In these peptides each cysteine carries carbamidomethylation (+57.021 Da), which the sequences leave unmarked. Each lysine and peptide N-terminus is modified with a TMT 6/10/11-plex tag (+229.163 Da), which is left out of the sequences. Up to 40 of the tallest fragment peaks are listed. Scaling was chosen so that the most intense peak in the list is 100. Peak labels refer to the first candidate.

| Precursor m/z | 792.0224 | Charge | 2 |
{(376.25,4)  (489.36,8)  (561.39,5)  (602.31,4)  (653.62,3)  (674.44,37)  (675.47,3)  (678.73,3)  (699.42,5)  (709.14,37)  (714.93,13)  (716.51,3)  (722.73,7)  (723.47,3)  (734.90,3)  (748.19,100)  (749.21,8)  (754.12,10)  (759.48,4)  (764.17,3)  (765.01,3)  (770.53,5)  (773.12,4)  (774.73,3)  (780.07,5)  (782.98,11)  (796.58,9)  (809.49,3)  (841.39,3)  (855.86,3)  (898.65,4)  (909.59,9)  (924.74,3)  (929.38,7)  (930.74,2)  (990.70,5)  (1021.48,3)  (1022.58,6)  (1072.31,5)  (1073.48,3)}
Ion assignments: 376.25 y1; 489.36 y2; 561.39 b3; 602.31 y3; 674.44 b4; 675.47 b4 isotope; 699.42 y4; 759.48 a5; 782.98 parent-H2O++; 796.58 y5; 909.59 y6; 1022.58 y7
Proposed peptide: SMLILPPLLK [0.99]
Formula: C70[13C]8H137N13[15N]2O16S
Precursor mass error: +0.3 ppm
Intensity explained: 30%
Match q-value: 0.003
Precursor neutral mass: 1582.030 Da

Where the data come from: Organism(s): Homo sapiens. The sample: fraction: 18. The peptides come from proteins digested with trypsin. Data were collected with CID fragmentation on Orbitrap Fusion Lumos. Fragment masses are of low resolution, good to about 0.5 m/z.